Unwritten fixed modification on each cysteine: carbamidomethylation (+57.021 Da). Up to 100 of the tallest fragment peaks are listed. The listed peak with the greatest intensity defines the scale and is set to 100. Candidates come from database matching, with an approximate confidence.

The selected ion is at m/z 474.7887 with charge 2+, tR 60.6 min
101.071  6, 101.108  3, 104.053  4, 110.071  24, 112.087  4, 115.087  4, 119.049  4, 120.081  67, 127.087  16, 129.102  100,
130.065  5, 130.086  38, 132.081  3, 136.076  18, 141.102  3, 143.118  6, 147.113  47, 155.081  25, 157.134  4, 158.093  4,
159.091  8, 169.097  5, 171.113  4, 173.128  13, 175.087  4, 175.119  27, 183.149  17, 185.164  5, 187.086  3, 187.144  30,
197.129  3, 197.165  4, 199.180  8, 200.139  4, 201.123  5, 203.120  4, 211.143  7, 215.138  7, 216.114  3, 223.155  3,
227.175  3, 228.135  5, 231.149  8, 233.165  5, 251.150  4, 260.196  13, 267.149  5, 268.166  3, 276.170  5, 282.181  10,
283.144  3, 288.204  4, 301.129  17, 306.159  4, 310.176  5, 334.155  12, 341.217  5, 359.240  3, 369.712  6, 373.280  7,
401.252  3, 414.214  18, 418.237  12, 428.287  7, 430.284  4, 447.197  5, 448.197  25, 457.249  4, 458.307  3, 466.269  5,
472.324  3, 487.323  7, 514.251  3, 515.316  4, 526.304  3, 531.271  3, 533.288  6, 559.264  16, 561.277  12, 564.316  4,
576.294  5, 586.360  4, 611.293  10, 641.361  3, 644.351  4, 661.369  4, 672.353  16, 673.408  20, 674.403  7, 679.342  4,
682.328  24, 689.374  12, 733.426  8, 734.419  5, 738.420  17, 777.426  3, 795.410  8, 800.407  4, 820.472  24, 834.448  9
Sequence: KFWNLIK - 0.99
Modifications: none; Calculated monoisotopic mass: 947.5593 Da; Error: +3.8 ppm; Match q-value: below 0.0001; Source protein: RNA helicase aquarius (AQR, O60306); Location: 195-201; Observed mass: 947.563 Da; Order not shown by the fragments: none
Ion assignments: y1+ at 147.113, y2+ at 260.196, y3+ at 373.280, y4+ at 487.323, y5+ at 673.408, y6+ at 820.472, b2+ at 276.170, b4+ at 576.294, b5+ at 689.374, y1-H2O+ at 129.102, y1-NH3+ at 130.086, b4-NH3+ at 559.264, b5-NH3+ at 672.353, a1+ at 101.108, p-NH3++ at 466.269, int(NLI) at 341.217, int(WNL) at 414.214, int(FWN) at 448.197, int(FWNL) at 561.277, F immonium at 120.081, W immonium at 159.091

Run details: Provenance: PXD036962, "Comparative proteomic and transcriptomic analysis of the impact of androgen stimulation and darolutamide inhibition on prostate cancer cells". Species: Homo sapiens. The sample: strain: VCaP; material: prostate cancer cell line. Protease used: trypsin. The fragmentation method was HCD, and the measurements were made on Q Exactive Plus.